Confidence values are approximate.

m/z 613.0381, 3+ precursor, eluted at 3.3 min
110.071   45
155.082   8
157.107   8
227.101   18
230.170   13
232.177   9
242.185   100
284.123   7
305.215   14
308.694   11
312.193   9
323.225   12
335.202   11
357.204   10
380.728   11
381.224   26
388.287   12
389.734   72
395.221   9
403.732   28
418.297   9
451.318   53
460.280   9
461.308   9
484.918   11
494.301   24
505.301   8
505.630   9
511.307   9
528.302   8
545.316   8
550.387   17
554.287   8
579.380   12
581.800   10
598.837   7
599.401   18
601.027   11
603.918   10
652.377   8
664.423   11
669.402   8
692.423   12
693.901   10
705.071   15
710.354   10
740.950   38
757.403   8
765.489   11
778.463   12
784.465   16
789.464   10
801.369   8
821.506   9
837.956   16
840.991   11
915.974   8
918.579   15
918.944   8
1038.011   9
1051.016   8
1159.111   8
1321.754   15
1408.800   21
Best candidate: [+304.2071]-IHNHLPEIQK[+304.2071]
Conf.: strong, 90%
Elemental formula: C71[13C]14H139N19[15N]4O21 | Precursor mass error: +3.1 ppm | Bond coverage: 7 of 9 | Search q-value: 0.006 | From protein: Mitochondrial inner membrane protein OXA1L (OXA1L, Q15070) | Location: 169-178 | Taxon: Homo sapiens | Order taken from the database: H2-N3, E7-I8
Interpreted peaks: 110.071 imm(H) | 305.215 cleaved tag | 335.202 b3 2+ | 395.221 b4-NH3 2+ | 403.732 b4 2+ | 418.297 b1 | 451.318 y1 | 460.280 b5 2+ | 579.380 y2 | 652.377 b3-NH3 | 669.402 b3 | 693.901 b9 2+ | 821.506 y4

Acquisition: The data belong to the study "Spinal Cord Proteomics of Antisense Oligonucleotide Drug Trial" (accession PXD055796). This sample is of Homo sapiens origin. Conditions of this sample: run type: fraction series; material: spinal cord tissue; extract: high-pH reversed-phase peptide fraction; fraction: 05. The sample was digested using trypsin. Instrument: Orbitrap Astral; fragmentation: HCD.